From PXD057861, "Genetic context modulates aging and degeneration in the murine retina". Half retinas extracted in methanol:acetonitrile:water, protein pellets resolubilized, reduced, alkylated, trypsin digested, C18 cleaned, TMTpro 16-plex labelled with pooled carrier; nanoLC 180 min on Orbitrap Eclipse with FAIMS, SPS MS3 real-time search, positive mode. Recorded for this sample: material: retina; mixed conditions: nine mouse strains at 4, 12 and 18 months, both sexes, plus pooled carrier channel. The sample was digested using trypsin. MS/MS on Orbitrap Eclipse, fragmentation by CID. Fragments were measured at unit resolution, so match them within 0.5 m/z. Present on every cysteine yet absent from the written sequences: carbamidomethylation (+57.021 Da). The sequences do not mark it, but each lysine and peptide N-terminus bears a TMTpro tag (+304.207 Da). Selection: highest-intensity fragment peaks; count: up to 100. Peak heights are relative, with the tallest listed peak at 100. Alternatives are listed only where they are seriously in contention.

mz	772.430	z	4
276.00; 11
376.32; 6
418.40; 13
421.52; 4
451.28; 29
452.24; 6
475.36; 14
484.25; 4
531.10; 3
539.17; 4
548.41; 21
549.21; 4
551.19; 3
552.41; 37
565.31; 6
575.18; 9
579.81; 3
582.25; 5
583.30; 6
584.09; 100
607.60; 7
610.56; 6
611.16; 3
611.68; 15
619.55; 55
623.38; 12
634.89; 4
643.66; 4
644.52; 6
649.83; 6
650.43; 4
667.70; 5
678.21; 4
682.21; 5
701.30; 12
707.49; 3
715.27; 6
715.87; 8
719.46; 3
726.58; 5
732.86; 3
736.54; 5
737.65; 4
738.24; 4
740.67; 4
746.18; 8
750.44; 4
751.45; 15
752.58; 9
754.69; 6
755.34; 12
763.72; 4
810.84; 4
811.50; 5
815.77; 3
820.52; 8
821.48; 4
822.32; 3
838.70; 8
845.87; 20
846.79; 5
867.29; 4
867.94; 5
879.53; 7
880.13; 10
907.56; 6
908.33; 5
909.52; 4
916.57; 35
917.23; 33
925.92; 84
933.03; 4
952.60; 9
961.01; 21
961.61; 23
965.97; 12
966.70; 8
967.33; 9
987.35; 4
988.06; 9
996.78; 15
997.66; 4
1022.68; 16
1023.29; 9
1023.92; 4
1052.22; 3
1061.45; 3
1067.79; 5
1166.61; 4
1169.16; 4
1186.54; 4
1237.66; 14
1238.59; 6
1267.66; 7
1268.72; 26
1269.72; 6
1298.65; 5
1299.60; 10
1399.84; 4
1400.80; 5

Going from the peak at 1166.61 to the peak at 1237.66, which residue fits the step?
It works out to 71.05, which fits alanine (A) (residue mass 71.04).

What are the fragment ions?
451.28 -> y1 +K; 552.41 -> y2 +T; 623.38 -> y3 +A; 925.92 -> y13^2; 961.01 -> y14^2 +A; 996.78 -> y15^2 +A; 418.40 -> b1 +I; 565.31 -> b2 +F; 1166.61 -> b8; 584.09 -> b8^2; 1237.66 -> b9 +A; 619.55 -> b9^2; 845.87 -> b13^2; 965.97 -> b15^2 +QL; 1022.68 -> b16^2 +I; 916.57 -> y13-H2O^2; 751.45 -> y4 or b4; 820.52 -> y11^2 or b5-H2O; 988.06 -> y15-NH3^2 or y15-H2O^2; 452.24 -> y1 iso1; 1238.59 -> b9 iso1

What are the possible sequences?
IFGESEQAAPLIEQLIYEQATK (99%)

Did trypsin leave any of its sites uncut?
None present.